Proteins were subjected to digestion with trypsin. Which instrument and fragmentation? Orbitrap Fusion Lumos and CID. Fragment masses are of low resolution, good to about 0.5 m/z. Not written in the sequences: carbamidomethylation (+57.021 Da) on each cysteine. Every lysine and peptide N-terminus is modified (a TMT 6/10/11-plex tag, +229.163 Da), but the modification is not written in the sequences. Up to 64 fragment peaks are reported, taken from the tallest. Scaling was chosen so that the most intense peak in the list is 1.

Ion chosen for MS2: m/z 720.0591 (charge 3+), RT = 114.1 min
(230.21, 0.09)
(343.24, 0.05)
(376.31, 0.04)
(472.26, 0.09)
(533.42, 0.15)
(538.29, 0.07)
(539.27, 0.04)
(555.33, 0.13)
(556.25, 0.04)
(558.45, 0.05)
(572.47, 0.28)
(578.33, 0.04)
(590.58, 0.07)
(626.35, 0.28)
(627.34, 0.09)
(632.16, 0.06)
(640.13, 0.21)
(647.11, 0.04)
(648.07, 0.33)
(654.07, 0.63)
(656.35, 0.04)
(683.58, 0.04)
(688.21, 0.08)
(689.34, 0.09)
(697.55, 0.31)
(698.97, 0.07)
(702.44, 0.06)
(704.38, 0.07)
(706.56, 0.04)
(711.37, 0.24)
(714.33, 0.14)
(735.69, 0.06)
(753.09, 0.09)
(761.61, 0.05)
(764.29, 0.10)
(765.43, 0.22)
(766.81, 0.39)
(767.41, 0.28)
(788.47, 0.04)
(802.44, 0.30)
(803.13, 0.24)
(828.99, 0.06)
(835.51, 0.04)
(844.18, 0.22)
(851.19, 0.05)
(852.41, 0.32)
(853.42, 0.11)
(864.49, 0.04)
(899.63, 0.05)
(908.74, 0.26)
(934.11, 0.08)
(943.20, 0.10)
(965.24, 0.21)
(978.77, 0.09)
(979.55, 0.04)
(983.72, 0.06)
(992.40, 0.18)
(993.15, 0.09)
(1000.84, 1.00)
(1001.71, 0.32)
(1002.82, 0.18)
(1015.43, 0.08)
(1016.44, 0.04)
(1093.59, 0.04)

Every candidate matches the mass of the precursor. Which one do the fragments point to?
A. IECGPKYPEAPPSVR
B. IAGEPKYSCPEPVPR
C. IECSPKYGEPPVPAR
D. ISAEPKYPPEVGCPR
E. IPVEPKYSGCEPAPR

It's A: IECGPKYPEAPPSVR.

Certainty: very high
Peaks accounted for: 472.26 (b2), 538.29 (y5-NH3), 555.33 (y5), 556.25 (y5 isotope), 572.47 (b6++), 626.35 (y6), 627.34 (y6 isotope), 632.16 (b3), 654.07 (b7++), 689.34 (b4), 702.44 (b8++), 714.33 (precursor-H2O+++), 735.69 (y11++), 764.29 (y12++), 766.81 (b9++), 802.44 (b10++), 844.18 (y13++), 851.19 (b11++), 852.41 (y8), 853.42 (y8 isotope), 908.74 (y14++), 934.11 (b13-H2O++), 943.20 (b13++), 992.40 (b14++), 1015.43 (y9), 1016.44 (y9 isotope)